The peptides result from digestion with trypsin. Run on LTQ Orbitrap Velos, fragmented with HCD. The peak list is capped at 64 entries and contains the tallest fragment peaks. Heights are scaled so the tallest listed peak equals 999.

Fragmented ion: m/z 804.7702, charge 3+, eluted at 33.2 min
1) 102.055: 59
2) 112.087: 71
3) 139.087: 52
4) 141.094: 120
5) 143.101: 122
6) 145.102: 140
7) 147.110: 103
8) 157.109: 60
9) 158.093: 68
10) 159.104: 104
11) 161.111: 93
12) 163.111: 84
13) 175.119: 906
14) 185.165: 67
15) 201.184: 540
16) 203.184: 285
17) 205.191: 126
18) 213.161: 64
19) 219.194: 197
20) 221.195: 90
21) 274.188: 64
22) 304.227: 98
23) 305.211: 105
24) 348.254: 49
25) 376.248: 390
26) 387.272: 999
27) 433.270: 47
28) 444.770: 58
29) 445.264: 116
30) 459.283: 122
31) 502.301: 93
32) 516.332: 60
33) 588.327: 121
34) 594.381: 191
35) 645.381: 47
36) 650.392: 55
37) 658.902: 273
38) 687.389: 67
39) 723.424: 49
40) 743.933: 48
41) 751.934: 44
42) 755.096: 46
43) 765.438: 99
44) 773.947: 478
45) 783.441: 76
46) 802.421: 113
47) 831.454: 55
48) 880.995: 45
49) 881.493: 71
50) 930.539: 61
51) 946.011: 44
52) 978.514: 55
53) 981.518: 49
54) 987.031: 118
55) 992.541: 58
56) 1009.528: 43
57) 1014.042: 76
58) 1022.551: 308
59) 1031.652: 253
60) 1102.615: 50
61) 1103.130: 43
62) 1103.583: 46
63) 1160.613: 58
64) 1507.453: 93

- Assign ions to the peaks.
  imm. E at 102.055; imm. R-NH3 at 112.087; y1-H2O at 157.109; y1-NH3 at 158.093; y1 at 175.119; int. LV-CO at 185.165; int. LV at 213.161; y2 at 274.188; intact tag at 305.211; a1 at 348.254; b1 at 376.248; y3 at 387.272; b2-CH4SO at 459.283; y4 at 502.301; y6++ at 516.332; b3-CH4SO at 588.327; y7++ at 594.381; int. PK[iTRAQ8plex]D at 645.381; y8-NH3++ at 650.392; y8++ at 658.902; b4-CH4SO at 687.389; y9++ at 723.424; y10-NH3++ at 765.438; y10++ at 773.947; precursor-CH4SO+++ at 783.441; b5-CH4SO at 802.421; y11++ at 831.454; y12++ at 880.995; y12++ M+1 at 881.493; y6 at 1031.652

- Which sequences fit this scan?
  #1 [iTRAQ8plex]-AM[Oxidation]EVDTEERPK[iTRAQ8plex]DLVR (99%)